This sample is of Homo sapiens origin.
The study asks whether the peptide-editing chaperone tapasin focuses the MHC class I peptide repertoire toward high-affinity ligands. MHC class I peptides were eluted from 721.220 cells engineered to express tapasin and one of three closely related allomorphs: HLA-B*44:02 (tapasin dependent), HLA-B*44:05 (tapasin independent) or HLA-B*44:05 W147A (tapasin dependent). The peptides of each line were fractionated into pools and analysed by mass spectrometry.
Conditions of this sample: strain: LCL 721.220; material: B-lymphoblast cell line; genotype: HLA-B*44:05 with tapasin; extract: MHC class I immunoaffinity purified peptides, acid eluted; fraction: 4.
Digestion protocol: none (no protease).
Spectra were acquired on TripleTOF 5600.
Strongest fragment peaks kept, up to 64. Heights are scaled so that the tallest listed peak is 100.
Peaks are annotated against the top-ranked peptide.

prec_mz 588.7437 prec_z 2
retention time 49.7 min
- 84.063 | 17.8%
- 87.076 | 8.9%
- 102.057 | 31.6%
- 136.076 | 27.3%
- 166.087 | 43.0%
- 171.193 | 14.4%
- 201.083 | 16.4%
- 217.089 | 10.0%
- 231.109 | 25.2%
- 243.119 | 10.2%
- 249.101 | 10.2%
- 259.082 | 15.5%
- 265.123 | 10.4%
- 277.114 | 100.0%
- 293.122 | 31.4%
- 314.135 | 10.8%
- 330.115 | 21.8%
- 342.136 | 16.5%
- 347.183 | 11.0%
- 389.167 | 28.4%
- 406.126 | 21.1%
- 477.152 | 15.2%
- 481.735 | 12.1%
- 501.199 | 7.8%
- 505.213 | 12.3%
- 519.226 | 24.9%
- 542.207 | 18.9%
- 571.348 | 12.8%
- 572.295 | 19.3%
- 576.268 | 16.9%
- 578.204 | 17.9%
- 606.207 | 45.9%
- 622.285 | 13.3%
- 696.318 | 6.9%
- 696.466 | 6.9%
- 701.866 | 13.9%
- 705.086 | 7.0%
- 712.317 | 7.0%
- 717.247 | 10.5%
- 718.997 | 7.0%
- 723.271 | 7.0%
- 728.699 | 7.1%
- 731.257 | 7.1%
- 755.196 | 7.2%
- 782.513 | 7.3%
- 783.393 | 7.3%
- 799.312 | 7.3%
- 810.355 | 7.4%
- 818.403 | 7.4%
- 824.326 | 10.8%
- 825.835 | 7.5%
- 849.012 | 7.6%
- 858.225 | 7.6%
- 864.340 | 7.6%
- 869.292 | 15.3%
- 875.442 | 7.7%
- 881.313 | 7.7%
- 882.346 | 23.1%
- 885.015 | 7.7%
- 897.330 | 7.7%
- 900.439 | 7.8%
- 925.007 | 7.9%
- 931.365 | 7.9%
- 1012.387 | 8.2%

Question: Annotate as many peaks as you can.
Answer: {"166.087": "y1", "201.083": "b2", "606.207": "b5", "882.346": "b7", "277.114": "y2-H2O", "330.115": "b3-H2O", "542.207": "b5-CH4SO", "864.340": "b7-H2O", "406.126": "int(EM[Oxidation]E)", "136.076": "immonium Y"}

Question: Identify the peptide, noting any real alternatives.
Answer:
* AEM[Oxidation]EEIYEF (almost certain)

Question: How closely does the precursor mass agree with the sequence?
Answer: The expected m/z is 588.7419, making the error +3.0 ppm.

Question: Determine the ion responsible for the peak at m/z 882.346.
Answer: m/z 882.346 represents b7, namely the first 7 residues (AEMEEIY), charge 1+.

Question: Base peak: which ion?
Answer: m/z 277.114 is y2-H2O: the last 2 residues (EF), charge 1+ after loss of water.

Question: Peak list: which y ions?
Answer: y1.